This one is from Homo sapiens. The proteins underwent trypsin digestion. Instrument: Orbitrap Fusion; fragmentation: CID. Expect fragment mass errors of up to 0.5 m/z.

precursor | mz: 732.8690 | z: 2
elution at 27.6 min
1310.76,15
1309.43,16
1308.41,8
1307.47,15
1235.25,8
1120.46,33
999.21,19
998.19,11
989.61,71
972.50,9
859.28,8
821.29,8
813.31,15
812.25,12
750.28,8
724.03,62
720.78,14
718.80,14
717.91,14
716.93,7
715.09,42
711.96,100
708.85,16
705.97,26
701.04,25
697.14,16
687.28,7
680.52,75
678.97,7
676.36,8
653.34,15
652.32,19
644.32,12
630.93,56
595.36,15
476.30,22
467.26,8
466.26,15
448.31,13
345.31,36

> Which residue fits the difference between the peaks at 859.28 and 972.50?
Between the peaks lies a gap of 113.22, matching leucine or isoleucine (L/I), for which the residue mass is 113.08.

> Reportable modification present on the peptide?
Yep: a TMT 6/10/11-plex tag on the N-terminus.

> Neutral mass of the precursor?
1463.723 Da, found by subtracting 1.00728 from the m/z and multiplying the difference by 2.

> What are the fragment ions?
750.28 y8; 821.29 y9 +A; 989.61 y11 +PA; 1120.46 y12 +M; 345.31 b1 +[TMT6plex]-D; 476.30 b2 +M; 644.32 b4 +PA; 859.28 b7 +AGS; 972.50 b8 +L; 676.36 y7-17; 448.31 a2; 687.28 a5; 724.03 p-18^2

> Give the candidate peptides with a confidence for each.
[TMT6plex]-DMPAAGSLGSSSR [99%]

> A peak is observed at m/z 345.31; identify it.
Ion b1 is the peak at m/z 345.31: the first residue (D), charge 1+.

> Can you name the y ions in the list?
y8, y9, y11 and y12.

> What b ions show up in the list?
b1, b2, b4, b7 and b8.